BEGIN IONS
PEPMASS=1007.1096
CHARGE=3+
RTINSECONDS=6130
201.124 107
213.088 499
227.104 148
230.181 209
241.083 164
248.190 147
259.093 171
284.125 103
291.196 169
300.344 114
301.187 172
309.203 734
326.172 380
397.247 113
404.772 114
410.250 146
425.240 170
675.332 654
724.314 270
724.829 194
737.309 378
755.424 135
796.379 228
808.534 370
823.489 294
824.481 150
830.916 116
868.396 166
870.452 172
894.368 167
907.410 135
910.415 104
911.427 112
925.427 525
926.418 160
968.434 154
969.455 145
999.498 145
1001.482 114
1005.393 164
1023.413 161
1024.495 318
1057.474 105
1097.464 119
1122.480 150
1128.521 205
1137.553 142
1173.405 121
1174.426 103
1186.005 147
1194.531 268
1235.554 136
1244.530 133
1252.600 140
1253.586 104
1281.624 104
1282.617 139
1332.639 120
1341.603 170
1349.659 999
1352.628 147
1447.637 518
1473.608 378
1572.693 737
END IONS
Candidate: APK[Label:2H(4)]PEDIDEEDDDVPDLVENFDEAS[Phospho]K[Label:2H(4)] (high, 90%)
Elemental formula: C124H180[2H]8N29O56P
Calculated monoisotopic mass: 3018.2994 Da
Precursor mass error: +2.5 ppm
Explained intensity: 60%
Bonds covered: 10 of 25
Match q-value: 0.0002
From protein: Transcription factor BTF3 homolog 4 (BTF3L4, Q96K17)
Location: 129-154
Residues whose order the peaks leave open: A1-I7, P15-D16, N20-K26
Assigned peaks: [(894.368, "y7+"), (1023.413, "y8+"), (1122.480, "y9+"), (1235.554, "y10+"), (1447.637, "y12+"), (724.314, "y12++"), (755.424, "b7+"), (870.452, "b8+"), (999.498, "b9+"), (1128.521, "b10+"), (1473.608, "b13+"), (737.309, "b13++"), (1572.693, "b14+"), (291.196, "y3-H3PO4+"), (796.379, "y7-H3PO4+"), (925.427, "y8-H3PO4+"), (1005.393, "y8-H2O+"), (1024.495, "y9-H3PO4+"), (1137.553, "y10-H3PO4+"), (1252.600, "y11-H3PO4+"), (1349.659, "y12-H3PO4+"), (675.332, "y12-H3PO4++"), (213.088, "internal PD"), (227.104, "internal PE"), (230.181, "internal PK[Label:2H(4)]"), (241.083, "internal EE-H2O"), (259.093, "internal EE"), (326.172, "internal PDL"), (425.240, "internal VPDL")]

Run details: Sampled organism(s): Homo sapiens. Sample conditions: strain: Jurkat (CD22BBz CAR clone) co-incubated with NALM6; material: cells; time: 15 min co-incubation; extract: phosphopeptides (TiO2 and Fe-NTA enrichment); fraction: high pH fraction 11. The digestion used trypsin. The fragmentation method was HCD, and the measurements were made on Q Exactive HF-X.